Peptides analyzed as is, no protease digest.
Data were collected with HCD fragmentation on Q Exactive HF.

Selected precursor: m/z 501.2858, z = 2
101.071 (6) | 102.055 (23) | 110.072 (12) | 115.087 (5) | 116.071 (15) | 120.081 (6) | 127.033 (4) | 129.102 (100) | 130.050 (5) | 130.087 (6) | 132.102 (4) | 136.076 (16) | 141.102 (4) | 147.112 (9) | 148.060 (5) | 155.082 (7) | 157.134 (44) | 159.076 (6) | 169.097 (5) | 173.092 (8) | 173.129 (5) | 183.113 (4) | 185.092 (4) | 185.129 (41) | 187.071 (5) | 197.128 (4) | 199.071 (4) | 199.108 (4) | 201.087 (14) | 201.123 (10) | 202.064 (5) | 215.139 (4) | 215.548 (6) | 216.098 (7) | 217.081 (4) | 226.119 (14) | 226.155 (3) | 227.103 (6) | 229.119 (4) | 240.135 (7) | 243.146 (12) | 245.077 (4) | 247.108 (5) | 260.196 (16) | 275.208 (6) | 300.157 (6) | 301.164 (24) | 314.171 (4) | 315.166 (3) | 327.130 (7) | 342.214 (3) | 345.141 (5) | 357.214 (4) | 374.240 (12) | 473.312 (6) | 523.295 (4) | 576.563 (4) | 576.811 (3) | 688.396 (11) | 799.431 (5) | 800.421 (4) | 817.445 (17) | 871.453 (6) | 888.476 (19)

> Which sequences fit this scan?
- IAESQVNKL (0.99)

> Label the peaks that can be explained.
101.071 is immonium Q, 102.055 is immonium E, 132.102 is y(1), 157.134 is a(2), 185.129 is b(2), 260.196 is y(2), 314.171 is b(3), 315.166 is int. SQV, 327.130 is int. ESQ-H2O, 342.214 is int. VNK, 345.141 is int. ESQ, 357.214 is y(3)-NH3, 374.240 is y(3), 473.312 is y(4), 688.396 is y(6), 799.431 is y(7)-H2O, 800.421 is y(7)-NH3, 817.445 is y(7), 871.453 is y(8)-NH3, 888.476 is y(8)

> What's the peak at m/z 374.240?
mz=374.240; ion=y(3); description=the last 3 residues (NKL), charge 1+

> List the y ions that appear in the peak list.
y1, y2, y3, y4, y6, y7 and y8.

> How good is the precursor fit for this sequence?
Theoretical m/z 501.2849; mass error +1.7 ppm.